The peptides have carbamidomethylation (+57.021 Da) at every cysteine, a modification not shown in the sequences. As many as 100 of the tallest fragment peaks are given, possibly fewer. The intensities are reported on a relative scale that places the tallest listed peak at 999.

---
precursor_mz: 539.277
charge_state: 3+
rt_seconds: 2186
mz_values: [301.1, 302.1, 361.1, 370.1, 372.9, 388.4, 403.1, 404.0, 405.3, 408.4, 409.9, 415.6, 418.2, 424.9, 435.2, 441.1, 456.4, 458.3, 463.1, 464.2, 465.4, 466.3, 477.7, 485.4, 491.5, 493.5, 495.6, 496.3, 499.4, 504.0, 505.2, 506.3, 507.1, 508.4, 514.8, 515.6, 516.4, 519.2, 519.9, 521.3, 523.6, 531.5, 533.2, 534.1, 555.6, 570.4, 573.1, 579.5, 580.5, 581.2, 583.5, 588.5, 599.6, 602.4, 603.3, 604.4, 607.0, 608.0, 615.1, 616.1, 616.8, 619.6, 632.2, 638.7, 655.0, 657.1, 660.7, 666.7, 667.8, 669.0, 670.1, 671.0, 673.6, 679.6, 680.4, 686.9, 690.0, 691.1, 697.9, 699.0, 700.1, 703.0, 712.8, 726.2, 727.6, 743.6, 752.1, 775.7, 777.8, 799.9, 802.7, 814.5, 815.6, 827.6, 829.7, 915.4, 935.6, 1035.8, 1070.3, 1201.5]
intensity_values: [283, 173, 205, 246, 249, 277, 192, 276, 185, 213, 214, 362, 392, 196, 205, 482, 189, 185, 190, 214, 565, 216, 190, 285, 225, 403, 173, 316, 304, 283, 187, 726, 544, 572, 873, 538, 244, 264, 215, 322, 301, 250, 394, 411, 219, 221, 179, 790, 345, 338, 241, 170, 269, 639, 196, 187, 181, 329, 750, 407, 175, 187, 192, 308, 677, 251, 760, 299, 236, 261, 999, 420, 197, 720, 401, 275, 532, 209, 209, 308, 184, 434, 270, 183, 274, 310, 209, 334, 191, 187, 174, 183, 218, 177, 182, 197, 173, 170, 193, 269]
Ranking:
* EEEAETLAQVKPSGK	0.99
Modifications: none
Elemental formula: C68H114N18O27
Calculated mass: 1614.8101 Da
Backbone bonds with an ion: 7 of 14
Source protein: Treacle protein (TCOF1, Q13428)
Residues: 878-892
Species: Homo sapiens
Order not shown by the fragments: E3-A4, A8-K11, P12-K15
Fragment assignments: 370.1 [b3-H2O or y4-H2O] | 388.4 [y4] | 464.2 [y9^2] | 496.3 [y14^3] | 514.8 [y10^2] | 579.5 [y11^2] | 679.6 [y13^2] | 743.6 [y7 or y14^2] | 814.5 [y8]

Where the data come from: Sample species: Homo sapiens. Experimental condition: strain: HEK293 Flp-In T-REx; material: centrosome-nucleus complexes; extract: streptavidin pull-down (BioID). Proteolysis: trypsin. Precursors were fragmented using CID; instrument: Orbitrap Fusion. Fragment m/z values are accurate only to about 0.5.